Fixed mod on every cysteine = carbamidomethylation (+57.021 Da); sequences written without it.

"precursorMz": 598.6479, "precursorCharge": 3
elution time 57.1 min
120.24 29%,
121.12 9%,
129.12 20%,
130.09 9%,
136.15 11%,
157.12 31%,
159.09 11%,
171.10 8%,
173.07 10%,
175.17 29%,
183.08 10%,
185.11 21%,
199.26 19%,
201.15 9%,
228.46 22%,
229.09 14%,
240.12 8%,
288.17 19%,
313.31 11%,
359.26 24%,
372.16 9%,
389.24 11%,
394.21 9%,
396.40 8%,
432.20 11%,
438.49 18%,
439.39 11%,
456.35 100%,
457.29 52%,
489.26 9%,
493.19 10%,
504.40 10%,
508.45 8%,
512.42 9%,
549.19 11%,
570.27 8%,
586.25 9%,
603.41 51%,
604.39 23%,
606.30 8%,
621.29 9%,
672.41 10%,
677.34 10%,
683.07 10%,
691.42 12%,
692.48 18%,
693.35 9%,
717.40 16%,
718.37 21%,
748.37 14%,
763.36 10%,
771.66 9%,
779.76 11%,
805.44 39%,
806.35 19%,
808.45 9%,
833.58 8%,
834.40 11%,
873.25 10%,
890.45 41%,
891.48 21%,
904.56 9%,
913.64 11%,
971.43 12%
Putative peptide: AIQVHGAAGVGDDFPLAR
Confidence: 99%
PTMs: none; Molecular formula: C79H124N24O24; Calculated monoisotopic mass: 1792.9220 Da; Error: -0.1 ppm; Cleavages seen: 10 of 17; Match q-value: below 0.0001; Measured neutral mass: 1792.922 Da; Residues whose order the peaks leave open: A1-I2, Q3-G6, G9-V10, G11-D12, L16-A17
Fragment assignments:
120.24 29% [imm F],
121.12 9% [?],
129.12 20% [?],
130.09 9% [?],
136.15 11% [?],
157.12 31% [a2 or y1-H2O],
159.09 11% [?],
171.10 8% [y3-H2O 2+],
173.07 10% [?],
175.17 29% [y1],
183.08 10% [?],
185.11 21% [b2],
199.26 19% [?],
201.15 9% [?],
228.46 22% [?],
229.09 14% [?],
240.12 8% [?],
288.17 19% [?],
313.31 11% [?],
359.26 24% [y3],
372.16 9% [?],
389.24 11% [?],
394.21 9% [b4-H2O or b9-H2O 2+],
396.40 8% [?],
432.20 11% [?],
438.49 18% [?],
439.39 11% [?],
456.35 100% [y4],
457.29 52% [?],
489.26 9% [?],
493.19 10% [?],
504.40 10% [?],
508.45 8% [?],
512.42 9% [?],
549.19 11% [?],
570.27 8% [?],
586.25 9% [?],
603.41 51% [y5],
604.39 23% [y5 iso1],
606.30 8% [b6],
621.29 9% [?],
672.41 10% [?],
677.34 10% [b7],
683.07 10% [?],
691.42 12% [?],
692.48 18% [?],
693.35 9% [?],
717.40 16% [?],
718.37 21% [y6],
748.37 14% [b8],
763.36 10% [?],
771.66 9% [?],
779.76 11% [?],
805.44 39% [b9 or y16 2+],
806.35 19% [?],
808.45 9% [?],
833.58 8% [?],
834.40 11% [?],
873.25 10% [?],
890.45 41% [y8],
891.48 21% [y8 iso1],
904.56 9% [b10],
913.64 11% [?],
971.43 12% [?]

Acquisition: Sample origin: Mycolicibacterium smegmatis. Recorded for this sample: material: whole cells; medium: Middlebrook 7H9; time: mid-exponential phase (OD600 0.8); genotype: nagA deletion mutant. Proteins were subjected to digestion with trypsin. Acquisition instrument: Orbitrap Fusion. The fragment scans are low resolution (about ±0.5 m/z).